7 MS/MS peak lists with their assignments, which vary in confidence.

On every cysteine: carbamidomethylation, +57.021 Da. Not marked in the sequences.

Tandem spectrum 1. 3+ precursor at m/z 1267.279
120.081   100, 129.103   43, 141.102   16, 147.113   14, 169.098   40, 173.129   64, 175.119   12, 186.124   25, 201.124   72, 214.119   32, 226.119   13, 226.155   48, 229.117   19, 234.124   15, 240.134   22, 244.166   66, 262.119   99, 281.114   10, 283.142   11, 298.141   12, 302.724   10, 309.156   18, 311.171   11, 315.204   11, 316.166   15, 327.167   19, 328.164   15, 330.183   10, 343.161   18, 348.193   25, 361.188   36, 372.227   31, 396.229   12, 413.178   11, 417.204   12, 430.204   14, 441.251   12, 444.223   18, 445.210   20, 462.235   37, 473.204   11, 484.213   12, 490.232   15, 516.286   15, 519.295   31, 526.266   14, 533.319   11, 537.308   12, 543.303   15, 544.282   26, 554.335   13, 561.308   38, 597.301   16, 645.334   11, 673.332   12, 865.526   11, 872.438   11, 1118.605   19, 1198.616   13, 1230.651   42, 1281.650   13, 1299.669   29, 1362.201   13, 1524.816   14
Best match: SIFNVESTTPAGTPASNN(deam)IFGAPKS(ph)PGSGLSNVFGAPK
How sure: about even
Could also be: SIFNVESTTPAGTPASN(deam)NIFGAPKS(ph)PGSGLSNVFGAPK [less likely]; SIFNVESTTPAGTPASNNIFGAPKS(ph)PGSGLSNVFGAPK at M+1 [less likely]
The extra dalton could be deamidation or an isotope peak.
Ion assignments under the best match:
120.081   100 "Imm-F", 129.103   43 "y1-H2O", 141.102   16 "int. PA-CO", 147.113   14 "y1", 169.098   40 "int. PA", 173.129   64 "a2", 175.119   12 "?", 186.124   25 "int. NV-CO", 201.124   72 "b2", 214.119   32 "int. NV", 226.119   13 "int. PAG", 226.155   48 "y2-H2O", 229.117   19 "int. VE", 234.124   15 "int. FN-CO", 240.134   22 "?", 244.166   66 "y2", 262.119   99 "int. FN", 281.114   10 "?", 283.142   11 "?", 298.141   12 "?", 302.724   10 "?", 309.156   18 "?", 311.171   11 "?", 315.204   11 "y3", 316.166   15 "?", 327.167   19 "int. TPAG", 328.164   15 "?", 330.183   10 "b3-H2O", 343.161   18 "int. NVE", 348.193   25 "b3", 361.188   36 "int. FNV", 372.227   31 "y4", 396.229   12 "?", 413.178   11 "?", 417.204   12 "?", 430.204   14 "?", 441.251   12 "?", 444.223   18 "b4-H2O", 445.210   20 "b4-NH3", 462.235   37 "b4", 473.204   11 "?", 484.213   12 "?", 490.232   15 "int. FNVE", 516.286   15 "?", 519.295   31 "y5", 526.266   14 "?", 533.319   11 "?", 537.308   12 "?", 543.303   15 "?", 544.282   26 "b5-NH3", 554.335   13 "?", 561.308   38 "b5", 597.301   16 "?", 645.334   11 "?", 673.332   12 "?", 865.526   11 "?", 872.438   11 "?", 1118.605   19 "?", 1198.616   13 "?", 1230.651   42 "y13", 1281.650   13 "?", 1299.669   29 "y14-H3PO4", 1362.201   13 "y29-H3PO4++", 1524.816   14 "y16-H3PO4"

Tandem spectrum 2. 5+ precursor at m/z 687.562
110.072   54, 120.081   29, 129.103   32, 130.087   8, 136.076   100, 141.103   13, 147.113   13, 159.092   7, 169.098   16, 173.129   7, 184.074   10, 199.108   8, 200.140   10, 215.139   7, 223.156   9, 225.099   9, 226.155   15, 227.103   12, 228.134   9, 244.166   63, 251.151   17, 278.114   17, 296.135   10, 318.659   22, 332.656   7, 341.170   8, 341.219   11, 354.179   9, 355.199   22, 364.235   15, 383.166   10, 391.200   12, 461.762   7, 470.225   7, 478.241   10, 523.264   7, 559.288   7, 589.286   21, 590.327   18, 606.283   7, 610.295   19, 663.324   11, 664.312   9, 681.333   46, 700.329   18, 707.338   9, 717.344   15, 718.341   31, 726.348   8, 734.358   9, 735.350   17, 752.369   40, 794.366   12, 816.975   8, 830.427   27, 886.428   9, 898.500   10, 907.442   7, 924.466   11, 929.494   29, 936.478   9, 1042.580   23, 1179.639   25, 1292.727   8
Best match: ASHSLNAAPEKDFTPAYNLLIHLVLQSEEPK at M+1
How sure: almost certain
Could also be: none
Molecular formula: C155H242N40O48
Ion assignments:
110.072   54 "Imm-H", 120.081   29 "Imm-F", 129.103   32 "y1-H2O", 130.087   8 "y1-NH3", 136.076   100 "Imm-Y", 141.103   13 "int. AP-CO", 147.113   13 "y1", 159.092   7 "?", 169.098   16 "int. AP", 173.129   7 "?", 184.074   10 "?", 199.108   8 "int. TP", 200.140   10 "int. LN-CO", 215.139   7 "?", 223.156   9 "int. IH-CO", 225.099   9 "int. SH", 226.155   15 "y2-H2O", 227.103   12 "int. PE", 228.134   9 "int. LN", 244.166   63 "y2", 251.151   17 "int. IH", 278.114   17 "int. YN", 296.135   10 "b3", 318.659   22 "?", 332.656   7 "b7-NH3++", 341.170   8 "b7++", 341.219   11 "int. NLL", 354.179   9 "int. NAAP", 355.199   22 "y3-H2O", 364.235   15 "int. LIH", 383.166   10 "b4", 391.200   12 "int. KDF", 461.762   7 "?", 470.225   7 "int. PEKD", 478.241   10 "b5-H2O", 523.264   7 "?", 559.288   7 "int. PAYNL", 589.286   21 "y5", 590.327   18 "y10++", 606.283   7 "?", 610.295   19 "b6", 663.324   11 "b7-H2O", 664.312   9 "b7-NH3", 681.333   46 "b7", 700.329   18 "?", 707.338   9 "?", 717.344   15 "y6", 718.341   31 "int. PEKDFT", 726.348   8 "b14-H2O++", 734.358   9 "b8-H2O", 735.350   17 "b14++", 752.369   40 "b8", 794.366   12 "?", 816.975   8 "y14++", 830.427   27 "y7", 886.428   9 "?", 898.500   10 "y15++", 907.442   7 "?", 924.466   11 "?", 929.494   29 "y8", 936.478   9 "?", 1042.580   23 "y9", 1179.639   25 "y10", 1292.727   8 "y11"

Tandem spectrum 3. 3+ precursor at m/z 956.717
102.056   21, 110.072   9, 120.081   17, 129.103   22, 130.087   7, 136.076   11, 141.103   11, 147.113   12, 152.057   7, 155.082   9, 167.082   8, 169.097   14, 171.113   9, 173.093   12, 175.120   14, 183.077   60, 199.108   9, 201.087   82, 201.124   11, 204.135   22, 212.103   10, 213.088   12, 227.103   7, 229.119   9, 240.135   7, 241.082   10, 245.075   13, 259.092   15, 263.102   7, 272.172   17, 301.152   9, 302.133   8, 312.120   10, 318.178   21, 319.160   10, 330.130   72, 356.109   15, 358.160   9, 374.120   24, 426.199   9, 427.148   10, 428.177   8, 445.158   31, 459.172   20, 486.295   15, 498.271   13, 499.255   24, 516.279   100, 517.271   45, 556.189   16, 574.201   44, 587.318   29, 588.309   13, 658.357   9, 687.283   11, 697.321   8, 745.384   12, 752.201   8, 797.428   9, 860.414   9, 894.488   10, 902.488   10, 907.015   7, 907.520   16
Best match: unidentified

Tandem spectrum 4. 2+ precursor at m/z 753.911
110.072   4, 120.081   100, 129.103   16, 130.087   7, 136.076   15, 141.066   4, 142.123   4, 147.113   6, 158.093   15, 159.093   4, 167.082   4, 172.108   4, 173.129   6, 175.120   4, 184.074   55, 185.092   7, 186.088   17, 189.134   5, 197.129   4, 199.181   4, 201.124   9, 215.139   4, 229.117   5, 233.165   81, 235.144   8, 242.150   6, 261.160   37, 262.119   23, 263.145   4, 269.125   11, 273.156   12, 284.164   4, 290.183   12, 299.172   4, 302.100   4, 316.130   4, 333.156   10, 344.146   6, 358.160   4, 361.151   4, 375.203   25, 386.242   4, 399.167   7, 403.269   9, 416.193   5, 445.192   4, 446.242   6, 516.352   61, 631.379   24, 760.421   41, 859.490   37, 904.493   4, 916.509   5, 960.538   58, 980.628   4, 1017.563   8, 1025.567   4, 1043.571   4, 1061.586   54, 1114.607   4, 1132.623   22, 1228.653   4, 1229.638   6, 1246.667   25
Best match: LFNATTVEDLITR(me)
How sure: highly likely
Could also be: none
Molecular formula: C67H111N17O22
Ion assignments:
110.072   4 "?", 120.081   100 "Imm-F", 129.103   16 "?", 130.087   7 "?", 136.076   15 "?", 141.066   4 "?", 142.123   4 "?", 147.113   6 "?", 158.093   15 "int. NA-CO", 159.093   4 "?", 167.082   4 "?", 172.108   4 "y1-NH3", 173.129   6 "int. TV-CO", 175.120   4 "?", 184.074   55 "?", 185.092   7 "?", 186.088   17 "int. NA", 189.134   5 "y1", 197.129   4 "int. IT-H2O", 199.181   4 "?", 201.124   9 "int. TV", 215.139   4 "int. IT", 229.117   5 "int. VE", 233.165   81 "a2", 235.144   8 "?", 242.150   6 "?", 261.160   37 "b2", 262.119   23 "int. FN", 263.145   4 "?", 269.125   11 "?", 273.156   12 "y2-NH3", 284.164   4 "?", 290.183   12 "y2", 299.172   4 "?", 302.100   4 "?", 316.130   4 "?", 333.156   10 "int. FNA", 344.146   6 "int. VED", 358.160   4 "int. EDL", 361.151   4 "?", 375.203   25 "b3", 386.242   4 "y3-NH3", 399.167   7 "?", 403.269   9 "y3", 416.193   5 "?", 445.192   4 "int. TVED", 446.242   6 "b4", 516.352   61 "y4", 631.379   24 "y5", 760.421   41 "y6", 859.490   37 "y7", 904.493   4 "?", 916.509   5 "?", 960.538   58 "y8", 980.628   4 "?", 1017.563   8 "?", 1025.567   4 "?", 1043.571   4 "y9-H2O", 1061.586   54 "y9", 1114.607   4 "y10-H2O", 1132.623   22 "y10", 1228.653   4 "y11-H2O", 1229.638   6 "y11-NH3", 1246.667   25 "y11"

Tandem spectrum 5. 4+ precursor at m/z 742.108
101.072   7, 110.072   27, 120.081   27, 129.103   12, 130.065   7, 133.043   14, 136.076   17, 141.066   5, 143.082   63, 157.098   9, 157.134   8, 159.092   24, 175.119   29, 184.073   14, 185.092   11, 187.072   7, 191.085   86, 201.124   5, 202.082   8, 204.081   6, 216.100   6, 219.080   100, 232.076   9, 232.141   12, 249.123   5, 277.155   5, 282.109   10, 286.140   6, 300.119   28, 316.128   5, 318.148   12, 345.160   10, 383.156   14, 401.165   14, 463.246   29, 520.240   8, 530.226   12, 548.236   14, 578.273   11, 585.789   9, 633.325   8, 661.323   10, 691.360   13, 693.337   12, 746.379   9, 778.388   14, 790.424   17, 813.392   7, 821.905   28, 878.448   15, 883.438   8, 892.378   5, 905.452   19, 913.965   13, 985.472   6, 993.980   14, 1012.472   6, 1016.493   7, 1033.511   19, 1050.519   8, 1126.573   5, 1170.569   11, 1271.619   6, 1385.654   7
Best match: SMVPSDTFLCALSGINTHQDVLDCKR at M+1
How sure: almost certain
Could also be: none
Molecular formula: C124H202N36O42S3
Ion assignments:
101.072   7 "Imm-Q", 110.072   27 "Imm-H", 120.081   27 "Imm-F", 129.103   12 "?", 130.065   7 "?", 133.043   14 "Imm-C(cam)", 136.076   17 "?", 141.066   5 "?", 143.082   63 "?", 157.098   9 "int. PS-CO", 157.134   8 "?", 159.092   24 "?", 175.119   29 "y1", 184.073   14 "?", 185.092   11 "int. PS", 187.072   7 "?", 191.085   86 "a2", 201.124   5 "int. LS", 202.082   8 "?", 204.081   6 "int. CA-CO", 216.100   6 "int. NT", 219.080   100 "b2", 232.076   9 "int. CA", 232.141   12 "?", 249.123   5 "int. TF", 277.155   5 "?", 282.109   10 "int. PSD-H2O", 286.140   6 "?", 300.119   28 "int. PSD", 316.128   5 "?", 318.148   12 "b3", 345.160   10 "int. LCA", 383.156   14 "?", 401.165   14 "int. PSDT", 463.246   29 "y3", 520.240   8 "?", 530.226   12 "?", 548.236   14 "int. PSDTF", 578.273   11 "y4", 585.789   9 "y9++", 633.325   8 "?", 661.323   10 "int. PSDTFL", 691.360   13 "y5", 693.337   12 "y11++", 746.379   9 "?", 778.388   14 "y13++", 790.424   17 "y6", 813.392   7 "y14-NH3++", 821.905   28 "y14++", 878.448   15 "y15++", 883.438   8 "?", 892.378   5 "?", 905.452   19 "y7", 913.965   13 "y16++", 985.472   6 "y17-NH3++", 993.980   14 "y17++", 1012.472   6 "?", 1016.493   7 "y8-NH3", 1033.511   19 "y8", 1050.519   8 "y18++", 1126.573   5 "?", 1170.569   11 "y9", 1271.619   6 "y10", 1385.654   7 "y11"

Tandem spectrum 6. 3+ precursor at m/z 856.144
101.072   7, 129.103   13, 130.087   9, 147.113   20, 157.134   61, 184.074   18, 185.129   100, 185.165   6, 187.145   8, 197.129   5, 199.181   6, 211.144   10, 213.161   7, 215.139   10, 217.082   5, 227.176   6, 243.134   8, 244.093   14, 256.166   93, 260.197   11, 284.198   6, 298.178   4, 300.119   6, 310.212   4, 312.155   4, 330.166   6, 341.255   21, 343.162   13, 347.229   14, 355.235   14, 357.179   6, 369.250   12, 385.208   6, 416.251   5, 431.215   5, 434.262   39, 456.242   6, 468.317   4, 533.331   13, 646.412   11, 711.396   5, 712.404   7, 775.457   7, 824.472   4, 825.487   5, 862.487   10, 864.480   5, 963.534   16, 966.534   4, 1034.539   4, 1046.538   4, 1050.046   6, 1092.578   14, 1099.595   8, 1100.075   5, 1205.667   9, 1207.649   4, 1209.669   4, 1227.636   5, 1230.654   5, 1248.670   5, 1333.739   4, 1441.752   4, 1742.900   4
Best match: unknown

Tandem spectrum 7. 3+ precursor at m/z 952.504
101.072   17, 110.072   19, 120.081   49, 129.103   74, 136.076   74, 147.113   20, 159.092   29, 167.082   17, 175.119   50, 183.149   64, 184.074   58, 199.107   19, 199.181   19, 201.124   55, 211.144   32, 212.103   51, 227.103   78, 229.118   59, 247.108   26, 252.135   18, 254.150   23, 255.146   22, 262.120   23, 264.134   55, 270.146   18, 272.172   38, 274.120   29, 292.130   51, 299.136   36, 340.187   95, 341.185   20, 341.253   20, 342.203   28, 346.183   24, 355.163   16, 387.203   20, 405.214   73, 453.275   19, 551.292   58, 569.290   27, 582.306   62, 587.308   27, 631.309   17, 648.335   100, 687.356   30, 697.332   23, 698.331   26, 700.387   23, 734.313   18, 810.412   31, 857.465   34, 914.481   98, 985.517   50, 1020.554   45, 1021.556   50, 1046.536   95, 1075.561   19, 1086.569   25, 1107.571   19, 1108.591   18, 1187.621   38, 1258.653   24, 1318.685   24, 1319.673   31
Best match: DLISSALAQQSVAAAAVATTAGGLNNLGNR at M+1
How sure: more likely than not
Could also be: DLISSALAQQ(deam)SVAAAAVATTAGGLNNLGNR [less likely]
The extra dalton could be deamidation or an isotope peak.
Ion assignments under the best match:
101.072   17 "Imm-Q", 110.072   19 "?", 120.081   49 "?", 129.103   74 "?", 136.076   74 "?", 147.113   20 "?", 159.092   29 "?", 167.082   17 "?", 175.119   50 "y1", 183.149   64 "?", 184.074   58 "?", 199.107   19 "?", 199.181   19 "?", 201.124   55 "a2", 211.144   32 "?", 212.103   51 "?", 227.103   78 "?", 229.118   59 "b2", 247.108   26 "?", 252.135   18 "?", 254.150   23 "?", 255.146   22 "?", 262.120   23 "?", 264.134   55 "?", 270.146   18 "?", 272.172   38 "?", 274.120   29 "?", 292.130   51 "?", 299.136   36 "?", 340.187   95 "?", 341.185   20 "?", 341.253   20 "?", 342.203   28 "b3", 346.183   24 "y3", 355.163   16 "?", 387.203   20 "?", 405.214   73 "?", 453.275   19 "?", 551.292   58 "?", 569.290   27 "b6-H2O", 582.306   62 "?", 587.308   27 "b6", 631.309   17 "?", 648.335   100 "?", 687.356   30 "y6", 697.332   23 "?", 698.331   26 "?", 700.387   23 "b7", 734.313   18 "?", 810.412   31 "?", 857.465   34 "y8", 914.481   98 "y9", 985.517   50 "y10", 1020.554   45 "?", 1021.556   50 "?", 1046.536   95 "?", 1075.561   19 "?", 1086.569   25 "y11", 1107.571   19 "?", 1108.591   18 "?", 1187.621   38 "y12", 1258.653   24 "y13", 1318.685   24 "?", 1319.673   31 "?"

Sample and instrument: Source organism: Neurospora crassa. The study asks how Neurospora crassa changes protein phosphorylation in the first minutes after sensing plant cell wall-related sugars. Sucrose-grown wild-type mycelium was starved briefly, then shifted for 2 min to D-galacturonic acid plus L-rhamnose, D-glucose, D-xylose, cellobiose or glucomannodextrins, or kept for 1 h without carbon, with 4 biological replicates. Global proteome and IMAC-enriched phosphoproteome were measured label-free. Proteins were subjected to digestion with trypsin. The experiment used Q Exactive as its mass spectrometer.